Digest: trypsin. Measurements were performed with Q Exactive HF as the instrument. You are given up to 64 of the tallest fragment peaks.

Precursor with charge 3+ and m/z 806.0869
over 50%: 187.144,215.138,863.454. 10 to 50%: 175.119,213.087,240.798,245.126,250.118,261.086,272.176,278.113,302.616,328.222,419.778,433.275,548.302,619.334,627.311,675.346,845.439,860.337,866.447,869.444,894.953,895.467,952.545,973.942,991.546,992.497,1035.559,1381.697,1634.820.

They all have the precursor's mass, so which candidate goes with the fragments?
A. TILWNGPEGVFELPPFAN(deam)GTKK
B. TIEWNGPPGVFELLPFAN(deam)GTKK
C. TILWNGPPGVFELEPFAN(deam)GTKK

The answer is C. Matched b and y ions: 10 for A, 5 for B and 12 for C.

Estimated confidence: 99%
What each peak is: 187.144 a2; 215.138 b2; 245.126 int(PF); 328.222 b3; 433.275 y4; 548.302 y5; 619.334 y6; 627.311 int(PPGVFE); 845.439 y8-H2O; 863.454 y8; 866.447 y16^2; 894.953 y17^2; 992.497 y9; 1035.559 b10; 1381.697 y12; 1634.820 y15